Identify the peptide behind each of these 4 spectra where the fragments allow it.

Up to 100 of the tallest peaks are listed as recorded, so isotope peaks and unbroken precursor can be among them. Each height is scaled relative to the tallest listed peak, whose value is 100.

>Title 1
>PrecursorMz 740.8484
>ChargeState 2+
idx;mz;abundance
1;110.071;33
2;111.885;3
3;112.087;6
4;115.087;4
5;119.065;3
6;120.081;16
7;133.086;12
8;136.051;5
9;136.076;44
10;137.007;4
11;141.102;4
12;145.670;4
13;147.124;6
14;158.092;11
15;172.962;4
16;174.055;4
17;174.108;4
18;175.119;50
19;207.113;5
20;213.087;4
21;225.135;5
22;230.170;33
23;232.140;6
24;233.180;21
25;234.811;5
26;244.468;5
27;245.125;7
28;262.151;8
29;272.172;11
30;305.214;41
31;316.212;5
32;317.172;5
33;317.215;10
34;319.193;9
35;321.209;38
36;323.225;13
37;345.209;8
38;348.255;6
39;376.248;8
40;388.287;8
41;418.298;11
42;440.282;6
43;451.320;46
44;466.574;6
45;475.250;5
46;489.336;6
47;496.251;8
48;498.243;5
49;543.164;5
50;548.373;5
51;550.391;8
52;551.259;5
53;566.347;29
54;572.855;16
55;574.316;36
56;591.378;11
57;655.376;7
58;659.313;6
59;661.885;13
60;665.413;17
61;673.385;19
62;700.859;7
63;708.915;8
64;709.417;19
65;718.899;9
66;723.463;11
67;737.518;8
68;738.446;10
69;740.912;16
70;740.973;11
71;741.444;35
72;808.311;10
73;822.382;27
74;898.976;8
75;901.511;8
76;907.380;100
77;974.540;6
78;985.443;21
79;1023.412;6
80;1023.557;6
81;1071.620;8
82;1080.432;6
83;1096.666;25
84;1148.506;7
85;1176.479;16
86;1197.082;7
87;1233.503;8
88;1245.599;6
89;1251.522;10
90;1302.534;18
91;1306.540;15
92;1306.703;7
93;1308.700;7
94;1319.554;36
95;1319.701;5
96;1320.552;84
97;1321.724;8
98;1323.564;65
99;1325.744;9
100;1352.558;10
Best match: [+304.2071]-PGDVC[+45.9877]YYASR
Reliability: 0.90
Assignments: 112.087: imm R-NH3; 136.076: imm Y; 158.092: y1-NH3+; 175.119: y1+; 245.125: y2-NH3+; 262.151: y2+; 305.214: whole tag; 496.251: y4+; 574.316: b3+; 655.376: b4-H2O+; 659.313: y5+; 673.385: b4+; 808.311: y6+; 822.382: b5+; 907.380: y7+; 985.443: b6+; 1148.506: b7+

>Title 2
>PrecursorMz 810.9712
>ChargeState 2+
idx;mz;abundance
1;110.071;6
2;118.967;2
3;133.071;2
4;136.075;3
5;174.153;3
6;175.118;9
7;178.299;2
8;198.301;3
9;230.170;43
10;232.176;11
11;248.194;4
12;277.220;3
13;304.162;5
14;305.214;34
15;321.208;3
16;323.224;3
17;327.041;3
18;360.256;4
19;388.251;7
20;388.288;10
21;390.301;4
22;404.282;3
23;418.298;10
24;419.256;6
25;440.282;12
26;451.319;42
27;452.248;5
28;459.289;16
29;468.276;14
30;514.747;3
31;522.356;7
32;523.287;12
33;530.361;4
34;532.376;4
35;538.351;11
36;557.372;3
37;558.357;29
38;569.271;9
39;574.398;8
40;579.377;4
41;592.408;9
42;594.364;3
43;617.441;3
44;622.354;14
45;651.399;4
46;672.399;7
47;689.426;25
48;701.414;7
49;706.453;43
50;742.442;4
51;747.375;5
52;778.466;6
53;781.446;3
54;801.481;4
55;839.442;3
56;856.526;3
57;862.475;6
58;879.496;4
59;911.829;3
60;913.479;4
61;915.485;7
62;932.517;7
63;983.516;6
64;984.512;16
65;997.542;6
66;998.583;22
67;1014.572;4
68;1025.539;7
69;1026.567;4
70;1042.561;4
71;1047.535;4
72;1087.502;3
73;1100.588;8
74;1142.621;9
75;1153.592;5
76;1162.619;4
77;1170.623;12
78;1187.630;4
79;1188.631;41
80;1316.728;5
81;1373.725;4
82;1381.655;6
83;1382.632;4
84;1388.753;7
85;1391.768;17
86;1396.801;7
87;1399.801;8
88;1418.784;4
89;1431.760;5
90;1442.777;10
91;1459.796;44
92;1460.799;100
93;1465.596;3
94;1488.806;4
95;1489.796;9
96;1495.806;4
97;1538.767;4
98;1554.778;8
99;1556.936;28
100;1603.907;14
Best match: [TMTpro]-IRDW[Trp->Kynurenin]YQK[TMTpro]
Reliability: 0.90
Mass error: -0.1 ppm
Bonds covered: 6 of 6
Order not shown by the fragments: none
Assignments: 136.075: imm Y; 305.214: whole tag; 390.301: a1+; 418.298: b1+; 451.319: y1+; 557.372: b2-NH3+; 574.398: b2+; 579.377: y2+; 672.399: b3-NH3+; 689.426: b3+; 742.442: y3+; 862.475: b4-NH3+; 879.496: b4+; 915.485: y4-NH3+; 932.517: y4+; 1014.572: a5+; 1025.539: b5-NH3+; 1042.561: b5+; 1047.535: y5+; 1142.621: a6+; 1153.592: b6-NH3+; 1170.623: b6+

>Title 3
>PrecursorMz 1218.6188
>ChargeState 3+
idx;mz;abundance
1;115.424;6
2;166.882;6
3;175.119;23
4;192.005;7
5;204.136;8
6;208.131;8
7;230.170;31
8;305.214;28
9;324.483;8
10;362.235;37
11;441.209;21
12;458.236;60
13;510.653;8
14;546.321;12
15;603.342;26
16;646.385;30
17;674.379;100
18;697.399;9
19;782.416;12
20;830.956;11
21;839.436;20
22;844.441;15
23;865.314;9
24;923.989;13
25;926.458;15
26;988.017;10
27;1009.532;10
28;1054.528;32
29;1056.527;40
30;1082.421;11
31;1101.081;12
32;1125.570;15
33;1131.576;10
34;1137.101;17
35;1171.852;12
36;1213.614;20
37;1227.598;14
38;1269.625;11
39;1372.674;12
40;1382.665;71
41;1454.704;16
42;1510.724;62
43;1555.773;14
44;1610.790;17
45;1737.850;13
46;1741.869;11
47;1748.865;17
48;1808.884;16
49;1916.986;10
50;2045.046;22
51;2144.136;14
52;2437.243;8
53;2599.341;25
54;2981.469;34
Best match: [TMTpro]-GPSGAP[Oxidation]GPDGNK[TMTpro]GEAGAVGAP[Oxidation]GSAGASGPGGLPGER
Reliability: 0.75
Competing matches: something else (prob. 0.25)
Assignments: 175.119: y1+; 305.214: whole tag; 362.235: b1+; 441.209: y4-NH3+; 458.236: y4+; 546.321: b3+; 603.342: b4+; 646.385: a5+; 674.379: b5+; 782.416: y8+; 839.436: y9+; 844.441: b7+; 1054.528: y12+; 1056.527: b9+; 1101.081: b19++; 1125.570: y13+; 1227.598: b11+; 1269.625: y15+; 1382.665: y16+; 1510.724: y18+; 1737.850: y21+; 1808.884: y22+; 1916.986: b15+; 2045.046: b17+; 2144.136: b18+

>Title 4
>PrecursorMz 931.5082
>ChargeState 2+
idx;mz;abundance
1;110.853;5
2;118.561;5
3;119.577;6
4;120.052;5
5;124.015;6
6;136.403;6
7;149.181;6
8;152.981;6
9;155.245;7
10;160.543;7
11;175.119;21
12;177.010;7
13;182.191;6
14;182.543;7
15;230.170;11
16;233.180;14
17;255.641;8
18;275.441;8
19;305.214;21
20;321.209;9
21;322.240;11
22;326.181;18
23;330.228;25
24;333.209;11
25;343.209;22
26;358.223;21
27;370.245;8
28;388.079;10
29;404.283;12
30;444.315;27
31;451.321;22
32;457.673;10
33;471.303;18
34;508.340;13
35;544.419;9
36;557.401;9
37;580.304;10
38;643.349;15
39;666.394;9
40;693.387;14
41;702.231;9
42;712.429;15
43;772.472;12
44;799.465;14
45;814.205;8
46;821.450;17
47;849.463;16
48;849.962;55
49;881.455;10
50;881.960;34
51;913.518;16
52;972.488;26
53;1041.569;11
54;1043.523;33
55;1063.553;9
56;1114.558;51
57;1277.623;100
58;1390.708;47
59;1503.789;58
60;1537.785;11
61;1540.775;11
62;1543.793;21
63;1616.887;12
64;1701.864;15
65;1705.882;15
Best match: [TMTpro]-W[Dioxidation]GIQQNSGFGK[TMTpro]
Reliability: 0.40
Competing matches: something else (prob. 0.60)
Assignments: 305.214: whole tag; 451.321: y1+; 508.340: y2+; 580.304: b2+; 693.387: b3+; 712.429: y4+; 799.465: y5+; 821.450: b4+; 913.518: y6+; 1041.569: y7+; 1063.553: b6+

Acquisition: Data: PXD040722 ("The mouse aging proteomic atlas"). The sample comes from Mus musculus. Proteins were cut into peptides with trypsin. Instrument: Orbitrap Fusion Lumos.